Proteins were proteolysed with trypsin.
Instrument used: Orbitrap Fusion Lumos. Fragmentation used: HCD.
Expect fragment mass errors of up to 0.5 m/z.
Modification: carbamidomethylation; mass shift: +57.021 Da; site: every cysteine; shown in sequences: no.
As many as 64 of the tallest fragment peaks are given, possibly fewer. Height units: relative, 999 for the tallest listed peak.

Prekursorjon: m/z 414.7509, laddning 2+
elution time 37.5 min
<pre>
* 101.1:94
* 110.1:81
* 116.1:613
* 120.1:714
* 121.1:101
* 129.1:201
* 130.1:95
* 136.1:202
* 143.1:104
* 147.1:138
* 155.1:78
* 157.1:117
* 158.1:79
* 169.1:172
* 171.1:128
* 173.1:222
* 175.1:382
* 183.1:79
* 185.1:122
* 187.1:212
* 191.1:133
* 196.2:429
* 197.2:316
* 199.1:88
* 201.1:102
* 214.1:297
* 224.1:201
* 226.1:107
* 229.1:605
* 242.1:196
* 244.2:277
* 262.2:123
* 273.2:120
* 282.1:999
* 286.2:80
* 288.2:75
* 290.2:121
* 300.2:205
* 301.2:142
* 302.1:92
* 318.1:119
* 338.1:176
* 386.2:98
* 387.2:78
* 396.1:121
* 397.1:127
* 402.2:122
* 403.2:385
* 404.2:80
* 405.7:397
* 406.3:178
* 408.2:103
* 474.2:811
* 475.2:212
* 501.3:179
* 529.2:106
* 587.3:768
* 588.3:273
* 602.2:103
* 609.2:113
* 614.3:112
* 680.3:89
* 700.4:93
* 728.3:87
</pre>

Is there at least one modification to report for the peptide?
Modifications to report: none.

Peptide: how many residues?
Residues: 7.

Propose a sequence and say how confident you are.
QLLALDR
Confidence in the match: almost certain

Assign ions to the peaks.
101.1 [a1+] | 157.1 [y1-H2O+] | 175.1 [y1+] | 214.1 [a2+] | 224.1 [b2-H2O+] | 242.1 [b2+] | 290.2 [y2+] | 338.1 [b3-NH3+] | 386.2 [y3-NH3+] | 403.2 [y3+] | 404.2 [y3+ M+1] | 405.7 [parent-H2O++] | 408.2 [b4-H2O+] | 474.2 [y4+] | 475.2 [y4+ M+1] | 587.3 [y5+] | 588.3 [y5+ M+1] | 700.4 [y6+]

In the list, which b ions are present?
b2.

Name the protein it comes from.
Dual specificity protein phosphatase 26 (DUSP26, Q9BV47), residues 197 to 203.

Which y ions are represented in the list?
y1, y2, y3, y4, y5 and y6.

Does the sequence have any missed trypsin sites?
It has none.